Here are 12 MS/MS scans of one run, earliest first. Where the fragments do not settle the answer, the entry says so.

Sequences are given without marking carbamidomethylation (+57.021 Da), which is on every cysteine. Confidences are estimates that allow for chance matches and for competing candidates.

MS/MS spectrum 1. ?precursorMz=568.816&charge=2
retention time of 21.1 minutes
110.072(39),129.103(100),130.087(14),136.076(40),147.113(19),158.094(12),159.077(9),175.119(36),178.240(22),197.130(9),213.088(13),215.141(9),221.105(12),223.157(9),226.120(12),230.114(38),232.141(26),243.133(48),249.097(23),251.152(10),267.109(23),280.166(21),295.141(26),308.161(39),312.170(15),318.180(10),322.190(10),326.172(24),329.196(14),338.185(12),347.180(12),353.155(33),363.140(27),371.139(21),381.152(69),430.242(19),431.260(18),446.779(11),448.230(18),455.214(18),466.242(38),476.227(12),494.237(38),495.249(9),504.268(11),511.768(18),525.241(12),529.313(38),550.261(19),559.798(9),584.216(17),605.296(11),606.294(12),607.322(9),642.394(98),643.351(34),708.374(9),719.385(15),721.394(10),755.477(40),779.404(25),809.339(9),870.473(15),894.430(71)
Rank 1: AGDHIIVTPGR via the M+1 peak, probability 0.99
Monoisotopic mass: 1134.6146 Da; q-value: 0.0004; Measured neutral mass: 1135.617 Da (M+1 peak)
Assigned peaks: 175.119 y1 | 232.141 y2 | 329.196 y3 | 430.242 y4 | 529.313 y5 | 642.394 y6 | 755.477 y7 | 381.152 b4 | 494.237 b5 | 607.322 b6 | 158.094 y1-NH3 | 312.170 y3-NH3 | 363.140 b4-H2O | 476.227 b5-H2O | 353.155 a4 | 466.242 a5 | 559.798 precursor-NH3++ | 110.072 imm H

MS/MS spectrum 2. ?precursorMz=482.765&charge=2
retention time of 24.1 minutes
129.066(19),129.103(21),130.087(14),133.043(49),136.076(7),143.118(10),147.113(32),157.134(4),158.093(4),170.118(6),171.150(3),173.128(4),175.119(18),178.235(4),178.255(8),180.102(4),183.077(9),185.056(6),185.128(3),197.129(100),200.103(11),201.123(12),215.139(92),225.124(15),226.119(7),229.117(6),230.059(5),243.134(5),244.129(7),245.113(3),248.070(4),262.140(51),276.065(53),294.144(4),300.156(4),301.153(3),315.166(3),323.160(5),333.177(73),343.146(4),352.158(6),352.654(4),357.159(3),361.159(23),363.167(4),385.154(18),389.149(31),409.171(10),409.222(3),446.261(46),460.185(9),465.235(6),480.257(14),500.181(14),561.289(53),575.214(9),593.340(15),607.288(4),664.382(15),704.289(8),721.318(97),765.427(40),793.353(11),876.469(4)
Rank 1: AQTALAYAR, probability 0.90
Monoisotopic mass: 963.5138 Da; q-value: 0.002; Measured neutral mass: 963.515 Da; Specificity: one end was not made by the enzyme
Assigned peaks: 175.119 y1 | 409.222 y3 | 480.257 y4 | 593.340 y5 | 664.382 y6 | 765.427 y7 | 200.103 b2 | 301.153 b3 | 158.093 y1-NH3 | 876.469 y8-NH3 | 183.077 b2-NH3 | 136.076 imm Y

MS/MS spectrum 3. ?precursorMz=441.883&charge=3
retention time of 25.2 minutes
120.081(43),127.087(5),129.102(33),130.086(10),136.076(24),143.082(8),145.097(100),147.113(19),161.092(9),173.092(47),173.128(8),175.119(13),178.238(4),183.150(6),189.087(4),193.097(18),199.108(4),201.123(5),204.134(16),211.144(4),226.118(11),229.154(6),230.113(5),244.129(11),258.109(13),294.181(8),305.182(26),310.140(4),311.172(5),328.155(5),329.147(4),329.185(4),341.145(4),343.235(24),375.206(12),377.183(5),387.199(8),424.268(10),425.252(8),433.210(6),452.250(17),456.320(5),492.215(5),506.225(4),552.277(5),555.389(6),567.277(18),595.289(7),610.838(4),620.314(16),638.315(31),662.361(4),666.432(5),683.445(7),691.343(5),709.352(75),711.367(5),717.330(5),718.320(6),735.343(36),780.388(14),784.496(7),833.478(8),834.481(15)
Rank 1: GYPDQTFKPDR, probability 0.55
Measured neutral mass: 1322.627 Da
Assigned peaks: 175.119 y1 | 387.199 y3 | 662.361 y5 | 552.277 y9++ | 193.097 a2 | 120.081 imm F | 136.076 imm Y

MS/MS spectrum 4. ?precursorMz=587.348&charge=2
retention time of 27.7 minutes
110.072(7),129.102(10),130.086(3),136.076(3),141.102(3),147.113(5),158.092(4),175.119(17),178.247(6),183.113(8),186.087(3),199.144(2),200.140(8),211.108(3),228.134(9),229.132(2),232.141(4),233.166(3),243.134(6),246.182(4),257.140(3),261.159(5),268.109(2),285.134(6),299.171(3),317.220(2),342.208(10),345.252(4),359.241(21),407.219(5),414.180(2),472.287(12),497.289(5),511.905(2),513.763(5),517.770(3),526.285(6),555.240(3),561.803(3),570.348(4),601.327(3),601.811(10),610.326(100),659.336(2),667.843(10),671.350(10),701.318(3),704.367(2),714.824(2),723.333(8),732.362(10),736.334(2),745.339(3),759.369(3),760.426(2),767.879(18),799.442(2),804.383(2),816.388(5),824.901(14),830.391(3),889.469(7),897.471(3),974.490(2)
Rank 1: IFIKPVQDGR via the M+1 peak, probability 0.55
Measured neutral mass: 1172.681 Da (M+1 peak)
Assigned peaks: 175.119 y1 | 232.141 y2 | 671.350 y6 | 799.442 y7 | 261.159 b2 | 158.092 y1-NH3 | 233.166 a2

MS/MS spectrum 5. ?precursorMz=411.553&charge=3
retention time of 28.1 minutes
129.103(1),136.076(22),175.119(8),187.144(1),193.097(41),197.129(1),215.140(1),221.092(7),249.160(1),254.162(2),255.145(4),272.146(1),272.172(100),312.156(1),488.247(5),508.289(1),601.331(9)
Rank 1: VEEELDELKK via the M+1 peak, probability 0.40
Measured neutral mass: 1231.637 Da (M+1 peak)
Assigned peaks: 129.103 y1-H2O

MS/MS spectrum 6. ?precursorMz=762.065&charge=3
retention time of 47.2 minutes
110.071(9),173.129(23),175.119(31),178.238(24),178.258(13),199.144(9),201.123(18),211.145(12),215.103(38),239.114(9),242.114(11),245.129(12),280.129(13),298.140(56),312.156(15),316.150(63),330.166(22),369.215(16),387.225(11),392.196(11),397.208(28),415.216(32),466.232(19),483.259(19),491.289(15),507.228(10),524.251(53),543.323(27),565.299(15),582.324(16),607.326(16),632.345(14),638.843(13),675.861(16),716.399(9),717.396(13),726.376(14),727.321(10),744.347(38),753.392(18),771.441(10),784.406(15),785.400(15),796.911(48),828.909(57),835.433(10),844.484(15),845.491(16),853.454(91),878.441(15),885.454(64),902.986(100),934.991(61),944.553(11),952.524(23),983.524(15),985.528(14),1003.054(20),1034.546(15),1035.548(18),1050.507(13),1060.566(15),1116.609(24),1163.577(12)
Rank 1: VDTVVISTQHRPDIDM(+15.99)ATLR via the M+1 peak, probability 0.99
Monoisotopic mass: 2282.1689 Da; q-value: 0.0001; Measured neutral mass: 2283.173 Da (M+1 peak)
Assigned peaks: 175.119 y1 | 607.326 y5 | 835.433 y7 | 785.400 y13++ | 828.909 y14++ | 885.454 y15++ | 934.991 y16++ | 215.103 b2 | 316.150 b3 | 415.216 b4 | 543.323 y5-CH4SO | 771.441 y7-CH4SO | 753.392 y13-CH4SO++ | 796.911 y14-CH4SO++ | 853.454 y15-CH4SO++ | 902.986 y16-CH4SO++ | 298.140 b3-H2O | 397.208 b4-H2O | 387.225 a4 | 110.071 imm H

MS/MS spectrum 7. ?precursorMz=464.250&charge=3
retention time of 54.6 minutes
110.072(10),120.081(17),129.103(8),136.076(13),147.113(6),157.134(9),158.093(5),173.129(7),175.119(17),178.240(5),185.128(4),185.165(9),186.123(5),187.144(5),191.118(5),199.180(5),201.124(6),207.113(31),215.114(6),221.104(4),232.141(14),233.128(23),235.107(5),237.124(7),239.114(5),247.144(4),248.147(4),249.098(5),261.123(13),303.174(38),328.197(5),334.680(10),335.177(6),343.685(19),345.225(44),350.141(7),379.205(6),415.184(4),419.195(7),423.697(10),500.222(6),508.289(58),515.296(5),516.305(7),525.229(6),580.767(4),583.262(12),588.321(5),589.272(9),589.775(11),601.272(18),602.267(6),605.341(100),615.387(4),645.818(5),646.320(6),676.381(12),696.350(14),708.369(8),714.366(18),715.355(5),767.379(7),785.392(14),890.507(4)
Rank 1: SFQHTLAPYLGR via the M+1 peak, probability 0.99
Monoisotopic mass: 1388.7201 Da; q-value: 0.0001; Measured neutral mass: 1389.728 Da (M+1 peak)
Assigned peaks: 175.119 y1 | 232.141 y2 | 345.225 y3 | 508.289 y4 | 605.341 y5 | 303.174 y5++ | 676.381 y6 | 890.507 y8 | 235.107 b2 | 500.222 b4 | 601.272 b5 | 714.366 b6 | 785.392 b7 | 158.093 y1-NH3 | 215.114 y2-NH3 | 328.197 y3-NH3 | 588.321 y5-NH3 | 583.262 b5-H2O | 696.350 b6-H2O | 767.379 b7-H2O | 207.113 a2 | 335.177 a3 | 157.134 int(LA-CO) | 185.128 int(LA) | 221.104 int(HT-H2O) | 233.128 int(PY-CO) | 239.114 int(HT) | 261.123 int(PY) | 110.072 imm H | 120.081 imm F | 136.076 imm Y

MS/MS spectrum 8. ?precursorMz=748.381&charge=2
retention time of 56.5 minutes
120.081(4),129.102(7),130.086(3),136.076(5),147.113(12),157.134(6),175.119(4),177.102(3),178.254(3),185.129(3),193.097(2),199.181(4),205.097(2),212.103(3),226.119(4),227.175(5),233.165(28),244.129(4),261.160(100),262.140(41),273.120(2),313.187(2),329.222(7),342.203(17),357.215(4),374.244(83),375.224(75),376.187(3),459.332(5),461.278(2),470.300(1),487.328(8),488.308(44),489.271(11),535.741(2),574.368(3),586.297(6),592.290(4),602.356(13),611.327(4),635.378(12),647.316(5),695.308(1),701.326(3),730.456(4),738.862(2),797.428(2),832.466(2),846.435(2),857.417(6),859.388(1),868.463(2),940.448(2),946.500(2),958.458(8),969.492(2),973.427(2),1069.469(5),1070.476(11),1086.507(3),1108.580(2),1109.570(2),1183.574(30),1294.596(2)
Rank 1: AIQPQTGVDYTFR, probability 0.90
Monoisotopic mass: 1494.7467 Da; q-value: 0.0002; Measured neutral mass: 1494.747 Da; Specificity: one end was not made by the enzyme
Assigned peaks: 175.119 y1 | 586.297 y4 | 701.326 y5 | 857.417 y7 | 958.458 y8 | 1183.574 y10 | 592.290 y10++ | 185.129 b2 | 313.187 b3 | 940.448 y8-H2O | 1294.596 y11-NH3 | 647.316 y11-H2O++ | 157.134 a2 | 120.081 imm F | 136.076 imm Y

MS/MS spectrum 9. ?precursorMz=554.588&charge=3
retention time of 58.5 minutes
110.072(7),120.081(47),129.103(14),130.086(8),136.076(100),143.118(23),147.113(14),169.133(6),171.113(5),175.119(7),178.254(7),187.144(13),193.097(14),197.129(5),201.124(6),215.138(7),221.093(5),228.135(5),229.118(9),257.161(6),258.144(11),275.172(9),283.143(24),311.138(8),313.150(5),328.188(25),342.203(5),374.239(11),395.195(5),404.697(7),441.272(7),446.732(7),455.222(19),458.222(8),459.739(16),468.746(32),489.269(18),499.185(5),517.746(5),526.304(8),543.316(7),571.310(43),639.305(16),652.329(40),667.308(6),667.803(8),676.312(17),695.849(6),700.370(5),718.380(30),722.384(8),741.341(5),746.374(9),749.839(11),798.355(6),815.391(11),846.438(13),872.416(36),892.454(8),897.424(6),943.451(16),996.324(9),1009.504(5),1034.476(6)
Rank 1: no confident match
Measured neutral mass: 1660.742 Da

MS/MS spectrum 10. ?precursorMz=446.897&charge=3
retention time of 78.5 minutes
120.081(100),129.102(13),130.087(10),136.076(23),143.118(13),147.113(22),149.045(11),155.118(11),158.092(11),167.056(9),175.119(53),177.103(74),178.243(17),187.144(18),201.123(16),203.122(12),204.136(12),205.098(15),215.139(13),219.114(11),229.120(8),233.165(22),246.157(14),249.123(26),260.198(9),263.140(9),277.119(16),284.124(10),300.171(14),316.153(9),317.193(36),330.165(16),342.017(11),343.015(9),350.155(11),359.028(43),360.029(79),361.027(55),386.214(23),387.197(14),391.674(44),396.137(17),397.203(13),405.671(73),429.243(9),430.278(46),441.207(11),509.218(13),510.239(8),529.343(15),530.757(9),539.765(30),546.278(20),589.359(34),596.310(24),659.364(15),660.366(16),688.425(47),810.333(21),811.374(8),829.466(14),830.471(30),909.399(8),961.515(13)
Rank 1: FLGVEPEVLAAR plus a calcium ion in place of two protons (+37.947 Da), site not determined, probability 0.90
Measured neutral mass: 1337.669 Da
Assigned peaks: 175.119 y1 | 246.157 y2 | 317.193 y3 | 430.278 y4 | 529.343 y5 | 539.765 y10++ | 596.310 y11++ | 810.333 b7 | 909.399 b8 | 158.092 y1-NH3 | 530.757 y10-H2O++ | 300.171 b3-H2O | 233.165 a2 | 120.081 imm F

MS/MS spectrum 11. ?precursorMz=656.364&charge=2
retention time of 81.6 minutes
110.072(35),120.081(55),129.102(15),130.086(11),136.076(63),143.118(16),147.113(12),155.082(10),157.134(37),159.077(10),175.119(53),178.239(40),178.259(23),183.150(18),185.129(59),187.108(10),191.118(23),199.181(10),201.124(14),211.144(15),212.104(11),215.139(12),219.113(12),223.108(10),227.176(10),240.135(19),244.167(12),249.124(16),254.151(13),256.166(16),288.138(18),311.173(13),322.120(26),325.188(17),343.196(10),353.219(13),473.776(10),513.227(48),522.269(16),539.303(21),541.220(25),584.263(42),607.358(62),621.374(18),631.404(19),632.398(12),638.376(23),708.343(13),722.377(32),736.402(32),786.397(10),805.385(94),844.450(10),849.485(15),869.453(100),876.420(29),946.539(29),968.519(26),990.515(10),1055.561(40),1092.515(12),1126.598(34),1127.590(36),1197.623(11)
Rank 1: LAASVFDGYIVR via the M+1 peak, probability 0.99
Monoisotopic mass: 1309.7030 Da; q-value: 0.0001; Measured neutral mass: 1310.713 Da (M+1 peak)
Assigned peaks: 175.119 y1 | 607.358 y5 | 722.377 y6 | 869.453 y7 | 968.519 y8 | 1055.561 y9 | 1126.598 y10 | 1197.623 y11 | 185.129 b2 | 256.166 b3 | 343.196 b4 | 325.188 b4-H2O | 157.134 a2 | 120.081 imm F | 136.076 imm Y

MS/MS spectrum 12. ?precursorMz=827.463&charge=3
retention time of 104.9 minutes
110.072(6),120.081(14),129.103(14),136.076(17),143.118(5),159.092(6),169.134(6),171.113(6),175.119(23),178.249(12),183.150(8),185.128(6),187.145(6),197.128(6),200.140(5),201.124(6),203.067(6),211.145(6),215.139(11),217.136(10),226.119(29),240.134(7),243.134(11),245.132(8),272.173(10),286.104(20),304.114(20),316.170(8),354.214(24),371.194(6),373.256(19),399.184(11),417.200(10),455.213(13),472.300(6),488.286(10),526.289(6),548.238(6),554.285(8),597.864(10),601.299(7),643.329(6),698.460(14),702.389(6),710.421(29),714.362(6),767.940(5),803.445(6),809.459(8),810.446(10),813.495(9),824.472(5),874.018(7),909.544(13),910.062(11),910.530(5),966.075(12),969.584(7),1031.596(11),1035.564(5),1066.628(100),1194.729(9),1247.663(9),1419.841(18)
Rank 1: SDTIMLAVLDPQKPGVDLLSIPR via the M+2 peak, probability 0.50; alternatively SDTIMLAVLDPQKPGVDILSIPR via the M+2 peak, probability 0.50
Measured neutral mass: 2479.367 Da (M+2 peak)
Assigned peaks, assuming the first: 175.119 y1 | 272.173 y2 | 698.460 y6 | 813.495 y7 | 969.584 y9 | 1066.628 y10 | 1194.729 y11 | 597.864 y11++ | 1419.841 y13 | 710.421 y13++ | 767.940 y14++ | 824.472 y15++ | 874.018 y16++ | 909.544 y17++ | 966.075 y18++ | 1031.596 y19++ | 203.067 b2 | 304.114 b3 | 417.200 b4 | 548.238 b5 | 286.104 b3-H2O | 399.184 b4-H2O | 714.362 b7-H2O | 143.118 int(AV-CO) | 171.113 int(AV) | 183.150 int(IP-CO) | 185.128 int(LA) | 187.145 int(TI-CO) | 197.128 int(TI-H2O) | 201.124 int(LS) | 211.145 int(IP) | 215.139 int(TI) | 217.136 int(IM-CO) | 226.119 int(PQ) | 245.132 int(IM) | 316.170 int(MLA) | 354.214 int(PQK)

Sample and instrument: The origin of the sample is Moorella thermoacetica ATCC 39073. The sample: strain: ATCC 39073. The protease here was trypsin. Instrument and fragmentation method: Orbitrap Fusion Lumos, HCD.